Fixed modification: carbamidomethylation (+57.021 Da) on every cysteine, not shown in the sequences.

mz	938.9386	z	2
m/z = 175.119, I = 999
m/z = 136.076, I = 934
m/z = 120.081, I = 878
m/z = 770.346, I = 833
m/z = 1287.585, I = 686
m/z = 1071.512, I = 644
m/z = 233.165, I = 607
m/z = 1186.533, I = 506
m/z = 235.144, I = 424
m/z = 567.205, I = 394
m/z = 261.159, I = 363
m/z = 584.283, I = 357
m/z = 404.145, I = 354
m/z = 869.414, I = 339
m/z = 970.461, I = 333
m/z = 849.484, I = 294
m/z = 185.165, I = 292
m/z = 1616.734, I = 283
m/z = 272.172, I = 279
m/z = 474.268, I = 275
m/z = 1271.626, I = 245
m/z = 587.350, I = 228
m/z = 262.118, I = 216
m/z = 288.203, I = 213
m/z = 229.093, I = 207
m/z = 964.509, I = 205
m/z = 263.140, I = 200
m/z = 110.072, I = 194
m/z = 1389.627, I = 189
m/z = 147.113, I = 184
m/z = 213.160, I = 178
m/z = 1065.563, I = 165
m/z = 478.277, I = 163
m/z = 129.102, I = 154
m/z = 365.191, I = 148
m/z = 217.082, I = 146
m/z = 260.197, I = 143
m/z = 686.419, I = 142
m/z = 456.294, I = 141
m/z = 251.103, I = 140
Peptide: IFNNTTDTTVGEFFDR
Certainty: 0.99
PTMs: none
Backbone bonds with an ion: 9 of 15
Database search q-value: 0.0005
Observed mass: 1875.863 Da
Assigned peaks: 175.119 [y(1)+], 120.081 [imm(F)], 770.346 [y(6)+], 1287.585 [y(11)+], 1071.512 [y(9)+], 233.165 [a(2)+], 1186.533 [y(10)+], 261.159 [b(2)+], 584.283 [y(4)+], 869.414 [y(7)+], 970.461 [y(8)+], 262.118 [internal FN], 229.093 [internal NN], 217.082 [internal TD]

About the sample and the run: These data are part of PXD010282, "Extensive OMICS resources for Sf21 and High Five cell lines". The study covers Spodoptera frugiperda and Trichoplusia ni. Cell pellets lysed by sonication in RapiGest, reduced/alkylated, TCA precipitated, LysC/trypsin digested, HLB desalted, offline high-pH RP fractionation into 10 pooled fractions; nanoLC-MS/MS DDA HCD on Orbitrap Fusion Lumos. Recorded for this sample: strain: Sf21; material: cells; extract: tryptic peptides, high pH reversed-phase prefractionated; method: MaxQuant Andromeda peak list, HCD FTMS. Peptides were generated by digestion with trypsin. Fragment m/z values are singly charged equivalents where a charge could be assigned, and as recorded otherwise.